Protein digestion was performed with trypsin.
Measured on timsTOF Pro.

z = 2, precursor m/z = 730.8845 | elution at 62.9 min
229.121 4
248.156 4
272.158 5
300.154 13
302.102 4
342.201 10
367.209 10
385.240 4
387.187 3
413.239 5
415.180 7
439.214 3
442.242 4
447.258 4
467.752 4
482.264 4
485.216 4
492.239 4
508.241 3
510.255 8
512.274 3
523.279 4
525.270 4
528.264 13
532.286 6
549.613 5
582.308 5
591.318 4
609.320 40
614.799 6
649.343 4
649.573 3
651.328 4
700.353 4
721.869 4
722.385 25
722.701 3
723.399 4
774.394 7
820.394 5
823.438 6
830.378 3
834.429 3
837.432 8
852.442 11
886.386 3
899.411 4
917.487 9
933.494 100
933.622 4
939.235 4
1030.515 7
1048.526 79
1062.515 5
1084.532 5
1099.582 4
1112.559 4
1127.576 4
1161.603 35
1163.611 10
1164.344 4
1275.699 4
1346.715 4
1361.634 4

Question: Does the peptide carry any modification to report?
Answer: Nope.

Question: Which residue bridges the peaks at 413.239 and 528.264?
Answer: They sit 115.025 apart, and that matches aspartate (D) (residue mass 115.027).

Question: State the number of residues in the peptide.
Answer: 13 residues.

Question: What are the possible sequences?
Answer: ADLLDPNLPTYTK - 0.99

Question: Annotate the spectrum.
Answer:
248.156: y2 +TK
512.274: y4 +TY
609.320: y5 +P
933.494: y8 +PNL
1048.526: y9 +D
1161.603: y10 +L
300.154: b3 +ADL
413.239: b4 +L
528.264: b5 +D
852.442: b8 +PNL
591.318: y5-H2O
1030.515: y9-H2O
510.255: b5-H2O
834.429: b8-H2O
272.158: a3
385.240: a4
721.869: p-H2O^2
342.201: int(DLL)

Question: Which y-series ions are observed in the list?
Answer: y2, y4, y5, y8, y9 and y10.

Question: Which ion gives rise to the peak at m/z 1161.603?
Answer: m/z 1161.603 is y10: the last 10 residues (LDPNLPTYTK), charge 1+.